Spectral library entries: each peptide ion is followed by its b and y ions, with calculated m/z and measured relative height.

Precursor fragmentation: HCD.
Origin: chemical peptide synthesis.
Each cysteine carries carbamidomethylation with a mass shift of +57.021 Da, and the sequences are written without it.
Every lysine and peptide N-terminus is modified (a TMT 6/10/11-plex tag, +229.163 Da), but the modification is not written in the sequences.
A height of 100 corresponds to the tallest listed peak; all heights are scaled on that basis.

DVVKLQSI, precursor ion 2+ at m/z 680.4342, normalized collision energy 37
132.102;3 (y1), 219.134;5 (y2), 345.197;66 (b1), 347.193;3 (y3),
444.266;39 (b2), 450.800;55 (b4²⁺), 507.342;49 (b5²⁺), 543.334;39 (b3),
571.371;100 (b6²⁺), 614.887;35 (b7²⁺), 817.534;16 (y5), 900.592;5 (b4),
916.603;11 (y6), 1013.676;2 (b5), 1015.671;11 (y7)

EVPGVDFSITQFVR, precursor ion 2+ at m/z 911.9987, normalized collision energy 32
175.119;11 (y1), 274.187;1 (y2), 359.213;59 (b1), 421.256;2 (y3),
458.281;91 (b2), 549.314;1 (y4), 555.334;3 (b3), 612.355;3 (b4),
650.362;3 (y5), 711.424;7 (b5), 732.896;4 (y13²⁺), 763.446;1 (y6),
826.451;25 (b6), 850.478;3 (y7), 973.519;3 (b7), 997.547;34 (y8),
1060.551;4 (b8), 1112.573;9 (y9), 1173.635;5 (b9), 1211.642;2 (y10),
1268.663;6 (y11), 1274.683;3 (b10), 1365.716;100 (y12), 1402.742;2 (b11),
1464.785;15 (y13), 1549.810;2 (b12), 1648.878;4 (b13)

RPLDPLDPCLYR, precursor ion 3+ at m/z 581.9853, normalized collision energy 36
175.119;6 (y1), 193.639;1 (b1²⁺), 298.708;2 (b3²⁺), 354.679;2 (y5²⁺),
356.221;100 (b4²⁺), 386.271;1 (b1), 404.748;2 (b5²⁺), 451.266;1 (y3),
461.290;2 (b6²⁺), 483.324;1 (b2), 518.803;27 (b7²⁺), 611.297;2 (y4),
647.345;3 (b9²⁺), 708.350;53 (y5), 711.435;3 (b4), 823.377;3 (y6),
1033.514;20 (y8), 1036.599;2 (b7)

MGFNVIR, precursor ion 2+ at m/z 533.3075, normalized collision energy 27
175.119;100 (y1), 288.203;3 (y2), 361.211;15 (b1), 387.271;3 (y3),
418.232;4 (b2), 501.314;3 (y4), 565.301;7 (b3), 648.383;3 (y5),
679.344;29 (b4), 705.404;17 (y6), 778.412;53 (b5), 891.496;39 (b6)